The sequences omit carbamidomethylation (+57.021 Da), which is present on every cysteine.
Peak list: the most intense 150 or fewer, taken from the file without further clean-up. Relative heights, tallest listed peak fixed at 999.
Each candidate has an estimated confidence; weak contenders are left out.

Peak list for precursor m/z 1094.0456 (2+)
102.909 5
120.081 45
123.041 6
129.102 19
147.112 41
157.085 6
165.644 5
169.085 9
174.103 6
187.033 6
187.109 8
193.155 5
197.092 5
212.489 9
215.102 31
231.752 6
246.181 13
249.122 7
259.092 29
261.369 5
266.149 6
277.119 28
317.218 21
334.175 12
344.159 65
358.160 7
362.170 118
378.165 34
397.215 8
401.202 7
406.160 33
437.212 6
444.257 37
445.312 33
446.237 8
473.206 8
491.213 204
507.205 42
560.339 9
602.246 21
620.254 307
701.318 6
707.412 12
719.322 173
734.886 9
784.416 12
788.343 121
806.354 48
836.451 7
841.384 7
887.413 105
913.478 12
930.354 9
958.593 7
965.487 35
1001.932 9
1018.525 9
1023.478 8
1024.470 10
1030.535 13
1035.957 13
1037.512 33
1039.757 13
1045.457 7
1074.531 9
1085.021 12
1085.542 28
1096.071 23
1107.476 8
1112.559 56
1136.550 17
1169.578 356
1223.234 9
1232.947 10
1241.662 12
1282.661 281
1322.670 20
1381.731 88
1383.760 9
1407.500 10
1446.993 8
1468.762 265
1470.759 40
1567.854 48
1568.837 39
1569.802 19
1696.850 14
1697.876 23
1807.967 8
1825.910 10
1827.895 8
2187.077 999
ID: (+42.01)-ATFEEVSVLGFEEFDKAVK (confidence 0.99)
Modifications: acetylation on the N-terminus
Precursor error: -0.8 ppm
Matched intensity: 86%
Cleavages seen: 18 of 18
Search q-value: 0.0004
Source protein: Thioredoxin domain-containing protein 17 (Txndc17, Q9CQM5)
Location: 2-20
Species: Mus musculus
Measured neutral mass: 2186.077 Da
Peak labels:
2187.077,precursor
1169.578,y10
620.254,b5
1282.661,y11
1468.762,y13
491.213,b4
719.322,b6
788.343,b7-H2O
362.170,b3
887.413,b8-H2O
1381.731,y12
344.159,b3-H2O
1112.559,y9
806.354,b7
120.081,imm. F
507.205,int. TFEE
147.112,y1
965.487,y8
378.165,int. TFE
1037.512,y18^2+
445.312,y4
406.160,int. FEE
215.102,b2
259.092,int. EE
277.119,int. FE
317.218,y3
602.246,b5-H2O
129.102,y1-H2O
246.181,y2
707.412,y6
784.416,y14^2+
334.175,a3
1825.910,y16
734.886,y13^2+
560.339,y5
473.206,b4-H2O
187.109,a2
358.160,int. EEV
836.451,y7
249.122,int. TF
701.318,b6-H2O
197.092,b2-H2O

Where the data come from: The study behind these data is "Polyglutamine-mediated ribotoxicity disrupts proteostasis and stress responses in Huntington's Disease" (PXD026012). Organisms in this study: Homo sapiens and Mus musculus. Sample conditions: method: HCD, Orbitrap MS/MS peak list (MaxQuant). Proteolytic enzyme: trypsin. The software merged each recognised isotope cluster into one peak at charge 1.